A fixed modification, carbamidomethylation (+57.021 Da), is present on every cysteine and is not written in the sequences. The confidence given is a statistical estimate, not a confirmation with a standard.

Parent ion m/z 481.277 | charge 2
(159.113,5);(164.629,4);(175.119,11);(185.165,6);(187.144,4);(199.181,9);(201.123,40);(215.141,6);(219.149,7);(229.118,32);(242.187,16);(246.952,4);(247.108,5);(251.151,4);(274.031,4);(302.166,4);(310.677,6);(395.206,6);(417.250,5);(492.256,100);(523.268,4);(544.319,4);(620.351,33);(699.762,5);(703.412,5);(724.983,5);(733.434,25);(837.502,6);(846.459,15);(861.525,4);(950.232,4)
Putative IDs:
1. DLLKPYGR, probability 99%
Monoisotopic mass: 960.5393 Da
Intensity explained: 70%
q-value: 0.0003
Protein match: 4Fe-4S dicluster domain-containing protein (ENJ61_05155, A0A7C5Q9R3)
Organism: Aquifex aeolicus
Residues the ladder does not order: D1-L2, Y6-G7
Fragment matches: y1 at 175.119; a2 at 201.123; b2 at 229.118; int. LK at 242.187; y5-NH3 2+ at 302.166; y5 2+ at 310.677; y3 at 395.206; y4 at 492.256; y5 at 620.351; y6 at 733.434

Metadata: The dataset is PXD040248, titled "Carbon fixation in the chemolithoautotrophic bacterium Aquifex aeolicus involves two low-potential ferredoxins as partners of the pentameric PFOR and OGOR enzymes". Taxon: Aquifex aeolicus. Conditions of this sample: strain: VF5; material: cells; medium: SME mineral medium with H2/CO2 and thiosulfate; time: late exponential phase; extract: soluble fraction. Protein cleavage by trypsin. Run on Q Exactive, fragmented with HCD.